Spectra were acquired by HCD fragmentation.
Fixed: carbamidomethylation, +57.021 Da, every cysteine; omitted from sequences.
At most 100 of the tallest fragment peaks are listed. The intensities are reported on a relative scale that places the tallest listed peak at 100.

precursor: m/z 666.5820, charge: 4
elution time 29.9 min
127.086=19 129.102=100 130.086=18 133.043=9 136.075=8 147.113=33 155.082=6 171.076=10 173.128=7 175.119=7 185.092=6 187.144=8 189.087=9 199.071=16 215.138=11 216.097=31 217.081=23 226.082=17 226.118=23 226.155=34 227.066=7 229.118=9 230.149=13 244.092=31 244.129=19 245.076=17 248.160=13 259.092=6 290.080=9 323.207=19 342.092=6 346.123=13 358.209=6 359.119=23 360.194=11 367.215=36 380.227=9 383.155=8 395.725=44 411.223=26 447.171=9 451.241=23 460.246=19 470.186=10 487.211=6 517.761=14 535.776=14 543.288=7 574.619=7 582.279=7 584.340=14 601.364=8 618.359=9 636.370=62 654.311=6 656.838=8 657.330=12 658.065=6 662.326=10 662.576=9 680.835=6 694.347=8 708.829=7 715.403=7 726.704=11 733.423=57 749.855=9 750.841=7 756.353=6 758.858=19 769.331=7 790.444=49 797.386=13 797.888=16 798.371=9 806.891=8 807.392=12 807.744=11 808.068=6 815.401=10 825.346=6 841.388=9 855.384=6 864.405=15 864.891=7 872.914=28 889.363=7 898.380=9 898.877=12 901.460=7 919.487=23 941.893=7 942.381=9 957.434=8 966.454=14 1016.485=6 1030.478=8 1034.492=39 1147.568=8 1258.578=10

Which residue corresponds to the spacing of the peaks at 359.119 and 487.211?
The residue matching the gap of 128.092 is lysine (K), residue mass 128.095.

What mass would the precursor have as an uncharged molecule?
Computed: 2662.299 Da. Method: (m/z − 1.00728) × 4.

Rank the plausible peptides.
1. NEDKPKETKSEETLDEGPPKYTK	0.99

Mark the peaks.
127.09,int GP-CO
129.10,y1-H2O
130.09,y1-NH3
136.08,immonium Y
147.11,y1
155.08,int GP
187.14,int TL-CO
189.09,int SE-CO
199.07,int SE-H2O
215.14,int TL
216.10,a2
217.08,int SE
226.08,b2-H2O
226.16,int KP
227.07,b2-NH3
229.12,int LD
230.15,y2-H2O
244.09,b2
244.13,int DK
245.08,int ED
248.16,y2
259.09,int EE
323.21,int PPK
342.09,b3-NH3
346.12,int SEE
358.21,y6-H2O^2
359.12,b3
367.22,y6^2
380.23,int GPPK
395.73,y7^2
411.22,y3
447.17,int SEET
451.24,y8-H2O^2
460.25,y8^2
470.19,b4-NH3
487.21,b4
517.76,y9^2
535.78,b9^2
574.62,y15^3
582.28,b15^3
584.34,int PKETK
618.36,y5-H2O
636.37,y5
662.33,parent-NH3^4
662.58,parent-NH3^4 13C
680.84,y12-NH3^2
694.35,b6-H2O
733.42,y6
749.86,b13-H2O^2
758.86,b13^2
790.44,y7
797.39,y14^2
797.89,y14^2 13C
806.89,b14-NH3^2
807.39,b14-NH3^2 13C
815.40,b14^2
864.41,b15-NH3^2
872.91,b15^2
919.49,y8
957.43,b17-NH3^2